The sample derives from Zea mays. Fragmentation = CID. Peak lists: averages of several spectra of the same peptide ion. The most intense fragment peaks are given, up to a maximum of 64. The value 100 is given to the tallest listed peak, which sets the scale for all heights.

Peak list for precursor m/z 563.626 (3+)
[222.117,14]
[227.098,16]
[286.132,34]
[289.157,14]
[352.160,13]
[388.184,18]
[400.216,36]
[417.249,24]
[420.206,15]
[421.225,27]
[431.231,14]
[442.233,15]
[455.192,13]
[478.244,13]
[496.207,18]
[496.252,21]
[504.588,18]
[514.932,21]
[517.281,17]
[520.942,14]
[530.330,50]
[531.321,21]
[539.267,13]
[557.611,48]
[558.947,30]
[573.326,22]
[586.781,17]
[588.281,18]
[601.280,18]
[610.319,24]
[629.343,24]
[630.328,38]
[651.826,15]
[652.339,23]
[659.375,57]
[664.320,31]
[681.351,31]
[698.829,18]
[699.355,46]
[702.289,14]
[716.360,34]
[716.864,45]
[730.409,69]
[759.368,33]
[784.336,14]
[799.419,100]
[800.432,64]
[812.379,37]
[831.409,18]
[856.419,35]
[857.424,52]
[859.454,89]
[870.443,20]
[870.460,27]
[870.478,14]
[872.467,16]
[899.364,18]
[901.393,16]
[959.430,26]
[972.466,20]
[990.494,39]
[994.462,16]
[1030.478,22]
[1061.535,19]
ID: EKELQAMEAELNKR - very high, 99%
Molecular formula: C70H121N21O25S
Calculated mass: 1687.8563 Da
Order not fixed by the main ion series: E1-K2, L4-Q5, N12-R14
Peaks accounted for: {"400.216": "y3-NH3", "417.249": "y3", "421.225": "y7-H2O 2+", "530.330": "y4", "557.611": "p-H2O 3+", "586.781": "y10-NH3 2+", "610.319": "b5-H2O", "651.826": "y11 2+", "659.375": "y5", "681.351": "b6-H2O", "699.355": "b6", "716.360": "y12 2+", "716.864": "y12 2+ M+1", "730.409": "y6", "812.379": "b7-H2O", "859.454": "y7", "959.430": "b8", "972.466": "y8-H2O", "990.494": "y8", "1030.478": "b9", "1061.535": "y9"}